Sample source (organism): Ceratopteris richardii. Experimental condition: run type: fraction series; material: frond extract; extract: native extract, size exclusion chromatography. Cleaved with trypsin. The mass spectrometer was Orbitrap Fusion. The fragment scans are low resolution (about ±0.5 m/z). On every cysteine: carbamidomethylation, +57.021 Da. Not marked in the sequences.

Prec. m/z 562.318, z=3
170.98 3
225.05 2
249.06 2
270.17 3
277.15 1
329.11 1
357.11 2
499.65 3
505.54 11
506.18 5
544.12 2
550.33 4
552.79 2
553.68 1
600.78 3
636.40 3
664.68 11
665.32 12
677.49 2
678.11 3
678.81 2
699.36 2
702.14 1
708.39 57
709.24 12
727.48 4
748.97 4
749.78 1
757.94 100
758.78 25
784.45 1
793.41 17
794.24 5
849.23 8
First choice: VAVSGAAGTISNHLLFK
Match probability: 90%
Molecular formula: C76H125N21O22
Theoretical neutral mass: 1683.9308 Da
Intensity explained: 68%
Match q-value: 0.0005
Source protein: malate dehydrogenase (NADP(+)) (KP509_19G013200, A0A8T2SM15)
Location: 118-134
Protein's organism: Ceratopteris richardii
Neutral mass: 1683.932 Da
Order not fixed by the main ion series: A7-K17
Peak annotations: 600.78 is y(11)++, 636.40 is y(12)++, 665.32 is y(13)++, 708.39 is y(14)++, 757.94 is y(15)++, 793.41 is y(16)++, 170.98 is b(2), 270.17 is b(3), 748.97 is y(15)-H2O++, 505.54 is y(15)+++ or b(12)-H2O++